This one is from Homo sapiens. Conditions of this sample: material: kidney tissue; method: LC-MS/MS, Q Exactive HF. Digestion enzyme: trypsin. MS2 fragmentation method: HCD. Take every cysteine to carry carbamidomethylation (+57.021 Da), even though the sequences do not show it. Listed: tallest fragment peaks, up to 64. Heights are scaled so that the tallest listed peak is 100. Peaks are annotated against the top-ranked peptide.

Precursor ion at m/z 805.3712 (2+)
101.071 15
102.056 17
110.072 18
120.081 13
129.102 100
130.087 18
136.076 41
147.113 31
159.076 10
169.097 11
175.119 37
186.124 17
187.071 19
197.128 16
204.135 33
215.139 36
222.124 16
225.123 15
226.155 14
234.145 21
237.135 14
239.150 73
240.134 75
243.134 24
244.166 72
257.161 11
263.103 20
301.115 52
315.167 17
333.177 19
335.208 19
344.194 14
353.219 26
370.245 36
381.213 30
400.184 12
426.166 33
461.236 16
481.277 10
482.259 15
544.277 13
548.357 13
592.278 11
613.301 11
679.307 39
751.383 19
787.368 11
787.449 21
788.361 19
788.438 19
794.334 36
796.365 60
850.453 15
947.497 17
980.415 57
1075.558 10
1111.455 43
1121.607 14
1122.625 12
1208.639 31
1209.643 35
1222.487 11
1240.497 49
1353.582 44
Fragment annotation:
ion	m/z
y1-H2O	129.10
b2-NH3	240.13
b2-H2O	239.15
precursor-H2O 2+	796.37
y8	980.42
y10	1240.50
y11	1353.58
y9	1111.46
y6	679.31
int IE-CO	215.14
y7	794.33
b3	370.25
y2	204.14
y1	147.11
b3-NH3	353.22
int IE	243.13
int EG	187.07
y3	333.18
y1-NH3	130.09
y2-H2O	186.12
imm. E	102.06
y3-H2O	315.17
y4	461.24
int IE-H2O	225.12
a1	101.07
b4-NH3	482.26
y5	592.28
y10-H2O	1222.49
b2	257.16
b5-NH3	613.30
b4-H2O	481.28
int EG-CO	159.08
ID: QKIEMWDSMQEGK (confident, 99%)
Modifications: none | Precursor error: +0.1 ppm | Matched intensity: 59% | Backbone bonds with an ion: 11 of 12 | Protein match: Selenoprotein S (SELENOS, Q9BQE4) | Organism: Homo sapiens